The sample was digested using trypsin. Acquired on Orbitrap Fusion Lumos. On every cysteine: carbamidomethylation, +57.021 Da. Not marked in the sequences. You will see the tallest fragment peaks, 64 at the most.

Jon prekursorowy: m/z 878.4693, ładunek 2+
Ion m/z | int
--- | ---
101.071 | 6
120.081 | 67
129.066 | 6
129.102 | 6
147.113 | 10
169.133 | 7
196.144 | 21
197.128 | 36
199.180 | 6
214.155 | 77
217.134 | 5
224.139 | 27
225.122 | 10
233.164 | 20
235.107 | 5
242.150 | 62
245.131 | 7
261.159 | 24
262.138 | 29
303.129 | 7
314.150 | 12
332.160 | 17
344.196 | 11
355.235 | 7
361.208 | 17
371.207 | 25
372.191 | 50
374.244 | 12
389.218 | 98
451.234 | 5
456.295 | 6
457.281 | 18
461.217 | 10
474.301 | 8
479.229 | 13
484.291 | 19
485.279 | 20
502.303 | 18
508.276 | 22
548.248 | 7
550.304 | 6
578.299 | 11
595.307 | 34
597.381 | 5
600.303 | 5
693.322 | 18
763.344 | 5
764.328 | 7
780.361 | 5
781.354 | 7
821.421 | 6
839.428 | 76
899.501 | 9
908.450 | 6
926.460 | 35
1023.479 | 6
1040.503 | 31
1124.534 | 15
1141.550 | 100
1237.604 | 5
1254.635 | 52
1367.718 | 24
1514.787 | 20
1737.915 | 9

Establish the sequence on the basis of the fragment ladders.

The precursor appears at m/z 878.4693 with charge 2+; its neutral mass is 1754.924 Da.

y ladder, read from the C-terminal end, beginning with water plus a proton (19.018):
y1 147.113: +128.095 = K
y2 262.138: +115.025 = D
y3 361.208: +99.070 = V
y4 508.276: +147.068 = F
y5 595.307: +87.031 = S
y7 839.428: +244.121 = a gap that may be F + P, or L/I + M (this step gives no order)
y8 926.460: +87.032 = S
y9 1040.503: +114.043 = N
y10 1141.550: +101.047 = T
y11 1254.635: +113.085 = L/I
y12 1367.718: +113.083 = L/I
y13 1514.787: +147.069 = F
Difference between MH+ and the last y ion: 241.14 = a gap that may be L/I + Q (this step gives no order)

b ions, from the N-terminus, starting at a proton (1.007):
b2 242.150: +241.143 = a gap that may be L/I + Q (this step gives no order)
b3 389.218: +147.068 = F
b4 502.303: +113.085 = L/I

Combined: (241.143 Da)FLLTNS(244.121 Da)SFVDK. These steps give only the mass of each gap. L = Leu or Ile.

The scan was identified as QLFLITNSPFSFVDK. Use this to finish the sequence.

QL accounts for the 241.143 gap (calc. 241.143).
PF accounts for the 244.121 gap (calc. 244.121).
Total: 1754.924 Da calculated, 1754.924 Da from the precursor.

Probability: 0.99
Peak labels:
147.113  y(1) +K
262.138  y(2) +D
361.208  y(3) +V
508.276  y(4) +F
595.307  y(5) +S
839.428  y(7) +PF
926.460  y(8) +S
1040.503  y(9) +N
1141.550  y(10) +T
1254.635  y(11) +I
1367.718  y(12) +L
1514.787  y(13) +F
242.150  b(2) +QL
389.218  b(3) +F
502.303  b(4) +L
129.102  y(1)-H2O
821.421  y(7)-H2O
908.450  y(8)-H2O
1023.479  y(9)-NH3
1124.534  y(10)-NH3
1237.604  y(11)-NH3
224.139  b(2)-H2O
225.122  b(2)-NH3
371.207  b(3)-H2O
372.191  b(3)-NH3
484.291  b(4)-H2O
485.279  b(4)-NH3
899.501  b(8)-H2O
101.071  a(1)
214.155  a(2)
233.164  internal LF-CO
235.107  internal FS
261.159  internal LF
303.129  internal TNS
314.150  internal SPF-H2O
332.160  internal SPF
374.244  internal LFL
479.229  internal PFSF
578.299  internal PFSFV
693.322  internal PFSFVD
120.081  F immonium